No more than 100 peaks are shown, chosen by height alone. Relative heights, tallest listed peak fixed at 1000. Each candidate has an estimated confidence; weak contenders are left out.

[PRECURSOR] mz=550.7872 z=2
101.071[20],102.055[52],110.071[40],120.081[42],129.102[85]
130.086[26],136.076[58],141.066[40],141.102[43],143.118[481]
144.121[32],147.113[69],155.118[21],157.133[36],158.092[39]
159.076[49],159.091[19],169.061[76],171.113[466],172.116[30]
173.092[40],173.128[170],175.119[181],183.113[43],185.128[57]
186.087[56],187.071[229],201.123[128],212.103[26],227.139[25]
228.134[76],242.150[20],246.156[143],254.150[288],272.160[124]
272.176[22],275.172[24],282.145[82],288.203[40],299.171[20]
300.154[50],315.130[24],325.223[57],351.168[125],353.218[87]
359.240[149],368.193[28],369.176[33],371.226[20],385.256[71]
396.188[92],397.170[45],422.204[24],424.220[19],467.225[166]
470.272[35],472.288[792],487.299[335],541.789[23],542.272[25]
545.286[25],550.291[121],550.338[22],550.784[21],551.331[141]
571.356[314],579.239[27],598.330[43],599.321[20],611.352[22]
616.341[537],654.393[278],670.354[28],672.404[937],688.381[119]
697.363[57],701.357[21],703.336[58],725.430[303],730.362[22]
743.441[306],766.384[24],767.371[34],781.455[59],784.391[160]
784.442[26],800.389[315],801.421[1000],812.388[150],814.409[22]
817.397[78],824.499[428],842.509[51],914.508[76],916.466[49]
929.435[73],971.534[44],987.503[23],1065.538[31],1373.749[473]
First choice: EGINAEQLAR 99%
Elemental formula: C45H77N15O17
Monoisotopic mass: 1099.5622 Da
Backbone bonds with an ion: 8 of 9
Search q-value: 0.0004
Residues whose order the peaks leave open: N4-A5
Interpreted peaks: y1 +R (175.119); y2 +A (246.156); y3 +L (359.240); y4 +Q (487.299); y5 +E (616.341); y7 +NA (801.421); y8 +I (914.508); y9 +G (971.534); b2 +EG (187.071); b3 +I (300.154); y1-NH3 (158.092); y4-NH3 (470.272); y5-H2O (598.330); y6-NH3 (670.354); y7-NH3 (784.391); b2-H2O (169.061); b3-H2O (282.145); b4-H2O (396.188); b4-NH3 (397.170); b5-H2O (467.225); a1 (102.055); a2 (159.076); a3 (272.160); precursor-NH3++ (542.272); precursor++ (550.784); int. INA (299.171); int. NAE (315.130); Imm-Q (101.071)

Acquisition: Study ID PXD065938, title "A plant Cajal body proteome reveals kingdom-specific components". Species: Nicotiana benthamiana. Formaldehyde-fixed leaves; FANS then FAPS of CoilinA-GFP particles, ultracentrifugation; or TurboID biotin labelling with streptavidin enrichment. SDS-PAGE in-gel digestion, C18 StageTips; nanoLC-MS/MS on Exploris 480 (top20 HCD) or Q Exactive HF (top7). Sample conditions: material: leaf nuclear fractions and isolated Cajal bodies; extract: fluorescence-activated sorted nuclei and particles, crosslink reversed; method: label-free, Orbitrap Exploris 480, top20 HCD; pooled peak list. Protein digestion was performed with trypsin. Fragment peaks have been charge-reduced to 1+ wherever their charge could be determined.